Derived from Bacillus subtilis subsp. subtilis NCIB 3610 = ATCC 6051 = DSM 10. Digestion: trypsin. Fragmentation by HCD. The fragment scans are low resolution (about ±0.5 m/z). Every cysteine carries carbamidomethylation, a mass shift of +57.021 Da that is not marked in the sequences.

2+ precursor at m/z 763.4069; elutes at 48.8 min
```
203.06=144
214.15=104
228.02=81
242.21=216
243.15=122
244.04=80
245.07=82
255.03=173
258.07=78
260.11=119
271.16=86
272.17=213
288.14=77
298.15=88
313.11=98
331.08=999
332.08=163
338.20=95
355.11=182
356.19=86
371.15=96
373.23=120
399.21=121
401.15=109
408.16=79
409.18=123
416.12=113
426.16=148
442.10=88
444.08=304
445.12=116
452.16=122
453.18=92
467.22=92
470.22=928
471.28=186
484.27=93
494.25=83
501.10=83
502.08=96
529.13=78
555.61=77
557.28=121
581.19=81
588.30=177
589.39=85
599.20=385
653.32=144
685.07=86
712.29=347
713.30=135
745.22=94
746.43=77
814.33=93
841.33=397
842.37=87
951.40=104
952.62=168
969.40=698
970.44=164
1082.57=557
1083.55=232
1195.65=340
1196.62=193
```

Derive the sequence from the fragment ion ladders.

The precursor, m/z 763.4069 with charge state 2+, has neutral mass 1524.799 Da.

y-ion ladder, read starting at the C-terminus, from H2O plus a proton (19.018):
y2 272.17: +253.15 = a gap (could be P + R, in either order)
y3 373.23: +101.06 = T
y4 470.22: +96.99 = P
y5 599.20: +128.98 = E
y6 712.29: +113.09 = L/I
y7 841.33: +129.04 = E
y8 969.40: +128.07 = K/Q
y9 1082.57: +113.17 = L/I
y10 1195.65: +113.08 = L/I
The gap from the last y ion to the whole peptide (MH+) is 330.16, which corresponds to residues left unassigned

b ladder, starting at 1.007 for a proton, read from the N-terminus:
b2 203.06: +202.05 = a gap (could be A + M, or D + S, or T + T, in either order)
b3 331.08: +128.02 = K/Q
b4 444.08: +113.00 = L/I
b5 557.28: +113.20 = L/I
b7 814.33: +257.05 = a gap (could be A + W, or C(+57.02) + P, or E + K/Q, or R + T, in either order)

Together the steps give [202.05 Da](K/Q)LL(K/Q)ELEPT[253.15 Da], with each open stretch written as its mass. L is written for L/I.

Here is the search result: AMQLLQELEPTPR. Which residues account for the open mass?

The gap of 202.05 is AM, calculated 202.078.
The gap of 253.15 is PR, calculated 253.154.
Calculated mass 1524.797 Da; observed 1524.799 Da.

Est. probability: 0.99
Assignments:
  272.17 y2
  373.23 y3
  470.22 y4
  599.20 y5
  712.29 y6
  841.33 y7
  969.40 y8
  1082.57 y9
  1195.65 y10
  203.06 b2
  331.08 b3
  444.08 b4
  557.28 b5
  814.33 b7
  355.11 y3-H2O
  452.16 y4-H2O
  951.40 y8-H2O
  313.11 b3-H2O
  426.16 b4-H2O
  416.12 a4
  529.13 a5
  445.12 b4 iso1
  471.28 y4 iso1
  713.30 y6 iso1
  842.37 y7 iso1
  970.44 y8 iso1
  1083.55 y9 iso1
  1196.62 y10 iso1